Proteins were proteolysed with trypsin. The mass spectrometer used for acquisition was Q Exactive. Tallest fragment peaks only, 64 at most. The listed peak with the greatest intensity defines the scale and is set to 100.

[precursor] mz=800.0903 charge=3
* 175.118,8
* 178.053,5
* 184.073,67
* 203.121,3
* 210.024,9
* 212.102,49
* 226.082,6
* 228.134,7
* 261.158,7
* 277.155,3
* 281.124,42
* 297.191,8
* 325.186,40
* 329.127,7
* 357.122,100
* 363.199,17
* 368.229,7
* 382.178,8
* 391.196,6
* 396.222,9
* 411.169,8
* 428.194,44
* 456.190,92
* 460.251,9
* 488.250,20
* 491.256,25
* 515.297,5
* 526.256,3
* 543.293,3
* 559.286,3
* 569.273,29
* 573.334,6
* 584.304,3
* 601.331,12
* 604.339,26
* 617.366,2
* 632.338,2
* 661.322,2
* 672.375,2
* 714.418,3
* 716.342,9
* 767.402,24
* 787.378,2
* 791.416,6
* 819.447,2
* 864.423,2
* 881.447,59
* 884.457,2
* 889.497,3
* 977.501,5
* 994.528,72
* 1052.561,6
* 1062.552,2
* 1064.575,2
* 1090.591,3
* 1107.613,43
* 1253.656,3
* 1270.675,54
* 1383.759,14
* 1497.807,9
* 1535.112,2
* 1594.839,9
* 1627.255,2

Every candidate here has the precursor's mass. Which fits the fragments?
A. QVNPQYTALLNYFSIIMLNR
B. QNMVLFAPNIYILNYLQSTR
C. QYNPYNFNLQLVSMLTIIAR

Best fit: B

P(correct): 99%
Fragment annotation: 175.118 is y1+; 212.102 is internal PN; 226.082 is b2-NH3+; 228.134 is internal NI; 261.158 is internal LF; 277.155 is internal IY; 325.186 is internal PNI; 357.122 is b3-NH3+; 363.199 is y3+; 391.196 is internal NIY; 396.222 is internal APNI; 456.190 is b4-NH3+; 488.250 is internal PNIY; 491.256 is y4+; 569.273 is b5-NH3+; 601.331 is internal PNIYI; 604.339 is y5+; 714.418 is internal PNIYIL; 716.342 is b6-NH3+; 767.402 is y6+; 787.378 is b7-NH3+; 864.423 is y7-NH3+; 881.447 is y7+; 977.501 is y8-NH3+; 994.528 is y8+; 1090.591 is y9-NH3+; 1107.613 is y9+; 1253.656 is y10-NH3+; 1270.675 is y10+; 1383.759 is y11+; 1497.807 is y12+